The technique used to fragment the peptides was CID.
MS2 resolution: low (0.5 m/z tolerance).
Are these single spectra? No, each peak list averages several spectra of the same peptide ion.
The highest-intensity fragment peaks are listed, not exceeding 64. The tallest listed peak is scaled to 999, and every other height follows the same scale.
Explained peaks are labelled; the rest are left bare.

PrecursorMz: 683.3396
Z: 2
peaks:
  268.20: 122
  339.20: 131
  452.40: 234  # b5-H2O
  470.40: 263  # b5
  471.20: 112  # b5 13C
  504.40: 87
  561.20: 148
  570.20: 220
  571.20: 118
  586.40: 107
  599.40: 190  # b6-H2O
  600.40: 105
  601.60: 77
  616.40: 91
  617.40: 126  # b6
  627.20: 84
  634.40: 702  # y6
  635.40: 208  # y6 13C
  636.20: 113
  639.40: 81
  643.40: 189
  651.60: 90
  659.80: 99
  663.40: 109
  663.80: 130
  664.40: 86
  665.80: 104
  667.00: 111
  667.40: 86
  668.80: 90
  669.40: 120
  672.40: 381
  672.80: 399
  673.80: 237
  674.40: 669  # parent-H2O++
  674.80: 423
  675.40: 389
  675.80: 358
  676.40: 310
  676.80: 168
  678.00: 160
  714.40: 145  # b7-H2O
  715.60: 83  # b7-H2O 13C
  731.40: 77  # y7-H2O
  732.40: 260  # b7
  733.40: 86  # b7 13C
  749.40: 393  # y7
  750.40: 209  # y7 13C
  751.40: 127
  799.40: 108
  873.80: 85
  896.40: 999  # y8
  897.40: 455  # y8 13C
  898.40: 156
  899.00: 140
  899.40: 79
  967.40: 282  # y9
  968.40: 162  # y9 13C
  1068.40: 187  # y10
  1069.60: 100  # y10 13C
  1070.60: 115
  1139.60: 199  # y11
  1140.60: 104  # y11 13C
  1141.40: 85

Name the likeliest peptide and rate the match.
ILATAFDPEM(ox)GGK
P(correct): 0.99

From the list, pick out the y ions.
y6, y7, y8, y9, y10 and y11.

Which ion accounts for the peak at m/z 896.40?
m/z: 896.40 | Ion: y8 | Description: the last 8 residues (FDPEMGGK), charge 1+

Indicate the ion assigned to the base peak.
The peak at m/z 896.40 belongs to y8, i.e. the last 8 residues (FDPEMGGK), charge 1+.

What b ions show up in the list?
b5, b6 and b7.